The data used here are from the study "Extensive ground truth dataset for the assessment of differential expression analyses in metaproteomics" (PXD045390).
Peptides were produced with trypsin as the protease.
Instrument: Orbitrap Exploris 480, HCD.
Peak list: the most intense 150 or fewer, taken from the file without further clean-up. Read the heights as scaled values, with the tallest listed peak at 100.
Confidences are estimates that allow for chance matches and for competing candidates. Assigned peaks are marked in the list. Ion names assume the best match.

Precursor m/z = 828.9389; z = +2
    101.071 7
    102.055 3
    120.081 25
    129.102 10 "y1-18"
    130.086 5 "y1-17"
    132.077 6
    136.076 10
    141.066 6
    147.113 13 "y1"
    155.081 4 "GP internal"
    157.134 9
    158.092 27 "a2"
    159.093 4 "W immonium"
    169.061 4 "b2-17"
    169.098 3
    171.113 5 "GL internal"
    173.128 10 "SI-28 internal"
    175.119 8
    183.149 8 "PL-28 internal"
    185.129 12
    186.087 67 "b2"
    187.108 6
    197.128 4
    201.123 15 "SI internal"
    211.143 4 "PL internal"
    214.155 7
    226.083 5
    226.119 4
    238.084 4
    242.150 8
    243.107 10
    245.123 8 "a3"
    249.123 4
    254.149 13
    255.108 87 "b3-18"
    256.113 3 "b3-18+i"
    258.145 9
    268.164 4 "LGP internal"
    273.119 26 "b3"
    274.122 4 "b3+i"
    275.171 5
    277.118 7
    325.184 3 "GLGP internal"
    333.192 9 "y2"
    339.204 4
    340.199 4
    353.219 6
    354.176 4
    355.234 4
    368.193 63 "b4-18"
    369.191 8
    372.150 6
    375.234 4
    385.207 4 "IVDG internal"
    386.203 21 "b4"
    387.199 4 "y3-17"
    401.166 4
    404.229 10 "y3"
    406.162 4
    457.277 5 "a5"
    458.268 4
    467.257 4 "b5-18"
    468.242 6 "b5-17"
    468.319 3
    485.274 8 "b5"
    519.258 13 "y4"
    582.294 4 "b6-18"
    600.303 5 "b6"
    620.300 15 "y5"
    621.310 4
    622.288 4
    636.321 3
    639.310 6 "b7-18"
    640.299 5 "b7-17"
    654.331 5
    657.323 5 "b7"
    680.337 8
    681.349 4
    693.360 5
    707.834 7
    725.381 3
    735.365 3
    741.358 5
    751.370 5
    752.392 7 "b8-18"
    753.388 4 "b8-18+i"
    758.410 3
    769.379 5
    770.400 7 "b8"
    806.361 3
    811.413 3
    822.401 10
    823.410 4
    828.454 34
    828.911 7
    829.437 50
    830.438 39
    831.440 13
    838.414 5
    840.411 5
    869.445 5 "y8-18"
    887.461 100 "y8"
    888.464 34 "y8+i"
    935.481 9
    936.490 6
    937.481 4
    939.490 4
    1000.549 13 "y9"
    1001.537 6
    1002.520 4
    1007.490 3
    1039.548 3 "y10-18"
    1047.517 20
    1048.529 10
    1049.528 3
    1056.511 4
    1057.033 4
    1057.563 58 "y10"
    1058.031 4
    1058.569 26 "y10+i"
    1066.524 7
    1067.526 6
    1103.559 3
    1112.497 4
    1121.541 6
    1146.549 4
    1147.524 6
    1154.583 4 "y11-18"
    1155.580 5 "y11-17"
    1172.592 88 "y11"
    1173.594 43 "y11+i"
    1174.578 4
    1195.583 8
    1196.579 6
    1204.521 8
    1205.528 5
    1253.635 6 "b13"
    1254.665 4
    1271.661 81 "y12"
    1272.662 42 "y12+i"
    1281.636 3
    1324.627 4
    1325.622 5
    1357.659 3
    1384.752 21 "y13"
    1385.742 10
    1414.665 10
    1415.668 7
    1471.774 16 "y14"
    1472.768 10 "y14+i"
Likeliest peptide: NASIVDGLGPLTDAWK - 0.90
PTMs: none; Elemental formula: C74H117N19O24; Bond coverage: 12 of 15; Measured neutral mass: 1655.863 Da; Order not shown by the fragments: N1-A2, G9-L11